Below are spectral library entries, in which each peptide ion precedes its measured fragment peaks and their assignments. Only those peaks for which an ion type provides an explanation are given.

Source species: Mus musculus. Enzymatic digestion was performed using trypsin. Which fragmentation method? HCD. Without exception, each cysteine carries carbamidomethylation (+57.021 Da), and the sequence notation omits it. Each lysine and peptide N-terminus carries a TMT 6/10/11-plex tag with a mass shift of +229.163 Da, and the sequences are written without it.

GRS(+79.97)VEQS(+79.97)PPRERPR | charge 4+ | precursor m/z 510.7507
101.072,"25" [immonium Q]
102.056,"36" [immonium E]
112.088,"44" [immonium R-NH3]
157.109,"47" [y1-H2O]
175.119,"49" [y1]
222.151,"90" [b2^2+]
230.171,"39" [whole tag]
256.661,"100" [b3-H3PO4^2+]
272.173,"40" [y2]
305.650,"54" [b3^2+]
306.196,"38" [b4-H3PO4^2+]
370.717,"36" [b5-H3PO4^2+]
397.226,"25" [y6-NH3^2+]
434.747,"19" [b6-H3PO4^2+]
445.261,"30" [y7-H2O^2+]
445.753,"79" [y7-NH3^2+]
454.266,"84" [y7^2+]
486.255,"31" [precursor-H3PO4^4+]
518.247,"33" [b7-H3PO4^2+]
617.329,"37" [y10-H3PO4^2+]
Match confidence: 99%